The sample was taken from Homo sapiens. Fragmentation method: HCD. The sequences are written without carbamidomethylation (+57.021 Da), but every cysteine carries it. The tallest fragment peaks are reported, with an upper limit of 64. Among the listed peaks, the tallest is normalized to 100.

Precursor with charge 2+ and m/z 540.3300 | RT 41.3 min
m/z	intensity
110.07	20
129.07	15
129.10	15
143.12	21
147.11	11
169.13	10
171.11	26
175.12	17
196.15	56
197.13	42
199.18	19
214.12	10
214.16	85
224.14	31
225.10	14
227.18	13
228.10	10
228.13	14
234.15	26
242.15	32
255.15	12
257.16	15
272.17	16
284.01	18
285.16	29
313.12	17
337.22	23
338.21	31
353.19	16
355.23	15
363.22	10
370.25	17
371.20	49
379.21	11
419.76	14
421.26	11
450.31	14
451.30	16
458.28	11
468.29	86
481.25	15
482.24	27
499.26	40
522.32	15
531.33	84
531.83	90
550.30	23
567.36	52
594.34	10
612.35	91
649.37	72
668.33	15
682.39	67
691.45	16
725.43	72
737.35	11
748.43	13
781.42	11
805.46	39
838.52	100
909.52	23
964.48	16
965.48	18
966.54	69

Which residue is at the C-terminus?
K, that is, lysine.

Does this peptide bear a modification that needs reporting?
No, nothing to report.

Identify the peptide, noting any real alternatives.
QILLLQHSK
Assignment confidence: probable

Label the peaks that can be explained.
imm. H = 110.07; y1-18 = 129.10; y1 = 147.11; int IL-28 = 199.18; a2 = 214.16; b2-18 = 224.14; int HS = 225.10; int IL = 227.18; y2 = 234.15; b2 = 242.15; b3-18 = 337.22; b3-17 = 338.21; y3-18 = 353.19; b3 = 355.23; y6(2+) = 363.22; y3 = 371.20; int LQH = 379.21; y7(2+) = 419.76; b4-18 = 450.31; b8-18(2+) = 458.28; y4-18 = 481.25; y4-17 = 482.24; y4 = 499.26; prec-18(2+) = 531.33; prec-18(2+) M+1 = 531.83; y5-18 = 594.34; y5 = 612.35; b6-18 = 691.45; y6 = 725.43; y7 = 838.52

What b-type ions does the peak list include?
b2 and b3.

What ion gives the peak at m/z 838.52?
The ion y7 gives the peak at m/z 838.52; it corresponds to the last 7 residues (LLLQHSK), charge 1+.

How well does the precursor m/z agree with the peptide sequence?
The calculated m/z comes out at 540.3322, for an error of -4.1 ppm.